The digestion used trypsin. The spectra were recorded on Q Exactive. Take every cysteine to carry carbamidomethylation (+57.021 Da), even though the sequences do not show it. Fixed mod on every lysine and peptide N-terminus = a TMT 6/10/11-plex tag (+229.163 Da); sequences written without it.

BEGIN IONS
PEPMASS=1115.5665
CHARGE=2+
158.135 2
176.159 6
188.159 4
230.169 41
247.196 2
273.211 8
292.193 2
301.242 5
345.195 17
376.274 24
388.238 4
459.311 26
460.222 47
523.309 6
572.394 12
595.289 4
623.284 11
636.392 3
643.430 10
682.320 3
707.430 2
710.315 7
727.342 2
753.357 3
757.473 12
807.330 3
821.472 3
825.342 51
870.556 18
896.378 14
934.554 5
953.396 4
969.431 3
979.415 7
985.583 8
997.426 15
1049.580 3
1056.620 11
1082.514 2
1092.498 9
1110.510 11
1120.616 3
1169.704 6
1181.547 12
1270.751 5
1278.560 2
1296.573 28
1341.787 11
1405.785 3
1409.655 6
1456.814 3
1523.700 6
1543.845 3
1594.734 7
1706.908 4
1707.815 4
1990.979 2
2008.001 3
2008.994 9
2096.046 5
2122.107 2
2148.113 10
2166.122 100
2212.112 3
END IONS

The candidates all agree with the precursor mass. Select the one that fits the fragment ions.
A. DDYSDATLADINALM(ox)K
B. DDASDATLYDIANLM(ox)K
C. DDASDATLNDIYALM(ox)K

Option A: DDYSDATLADINALM(ox)K. The b and y ion matches total 23 for A, 13 for B and 9 for C.

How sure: 99%
Peak identities: tag ion 230.17 | b1 345.20 | y1 376.27 | y2-CH4SO 459.31 | b2 460.22 | y2 523.31 | y3-CH4SO 572.39 | a3 595.29 | b3 623.28 | y3 636.39 | y4-CH4SO 643.43 | a4 682.32 | y4 707.43 | b4 710.32 | y5-CH4SO 757.47 | b5-H2O 807.33 | y5 821.47 | b5 825.34 | y6-CH4SO 870.56 | b6 896.38 | y6 934.55 | a7 969.43 | b7-H2O 979.42 | y7-CH4SO 985.58 | b7 997.43 | y7 1049.58 | y8-CH4SO 1056.62 | a8 1082.51 | b8-H2O 1092.50 | b8 1110.51 | y8 1120.62 | y9-CH4SO 1169.70 | b9 1181.55 | y10-CH4SO 1270.75 | b10-H2O 1278.56 | b10 1296.57 | y11-CH4SO 1341.79 | y11 1405.79 | b11 1409.66 | y12-CH4SO 1456.81 | b12 1523.70 | y13-CH4SO 1543.85 | b13 1594.73 | y14-CH4SO 1706.91 | b14 1707.82